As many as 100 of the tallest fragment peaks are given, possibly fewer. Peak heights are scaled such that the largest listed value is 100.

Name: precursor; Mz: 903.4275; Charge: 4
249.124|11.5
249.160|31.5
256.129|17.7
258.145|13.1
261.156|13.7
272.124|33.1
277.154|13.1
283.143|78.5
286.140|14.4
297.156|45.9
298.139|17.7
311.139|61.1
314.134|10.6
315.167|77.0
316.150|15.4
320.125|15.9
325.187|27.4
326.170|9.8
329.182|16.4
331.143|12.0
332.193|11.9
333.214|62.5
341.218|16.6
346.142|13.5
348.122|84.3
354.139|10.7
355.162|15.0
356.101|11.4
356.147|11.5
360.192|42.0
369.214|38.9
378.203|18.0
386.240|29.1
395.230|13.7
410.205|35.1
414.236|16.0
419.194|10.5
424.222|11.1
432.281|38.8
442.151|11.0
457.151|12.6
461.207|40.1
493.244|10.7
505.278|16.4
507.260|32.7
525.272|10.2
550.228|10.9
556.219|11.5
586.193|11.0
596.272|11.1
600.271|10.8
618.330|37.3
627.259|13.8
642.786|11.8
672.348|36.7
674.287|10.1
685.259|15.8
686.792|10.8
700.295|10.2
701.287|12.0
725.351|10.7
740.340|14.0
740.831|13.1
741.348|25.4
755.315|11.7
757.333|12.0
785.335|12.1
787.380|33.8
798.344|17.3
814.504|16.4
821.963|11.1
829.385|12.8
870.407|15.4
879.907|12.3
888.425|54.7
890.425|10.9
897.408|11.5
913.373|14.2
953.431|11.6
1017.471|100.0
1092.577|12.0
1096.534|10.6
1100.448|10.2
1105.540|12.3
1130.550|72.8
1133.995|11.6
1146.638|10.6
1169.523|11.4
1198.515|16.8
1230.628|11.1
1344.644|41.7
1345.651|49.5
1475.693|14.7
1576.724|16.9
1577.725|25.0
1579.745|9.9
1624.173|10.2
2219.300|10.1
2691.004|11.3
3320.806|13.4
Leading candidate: LSNVNQM[+15.9949]EHGETGVVFYLTMDVLETDCHVVSK, 90%
Formula: C155H244N40O53S3; Calculated monoisotopic mass: 3609.6790 Da; Precursor mass error: +0.5 ppm; Bonds covered: 13 of 31; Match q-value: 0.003; Order not fixed by the main ion series: L1-N3, N5-F16, Y17-L18, D21-V22, C27-H28, V30-K32
Fragment assignments: y(9) (1017.471); internal-TMD (348.122); b(3) (315.167); y(10) (1130.550); y(3) (333.214); y(8) (888.425); y(12) isotope (1345.651); b(3)-H2O (297.156); internal-YLT-H2O (360.192); y(12) (1344.644); internal-LTMD (461.207); y(4) (432.281); y(6) (672.348); internal-VFY (410.205); y(7) (787.380); a(4) (386.240); y(14) isotope (1577.725); internal-YLT (378.203); b(3)-NH3 (298.139); y(14) (1576.724); b(4) (414.236); y(8)-H2O (870.407); y(13) (1475.693); internal-MDV (346.142); internal-TGV (258.145); internal-TDCH (457.151); b(16)++ (879.907); internal-DCH (356.101); internal-FYL (424.222); internal-FYLT (525.272)

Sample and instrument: The sample: organism: Vibrio anguillarum. The proteins were cleaved with trypsin. Note that the data were acquired on Q Exactive with HCD fragmentation.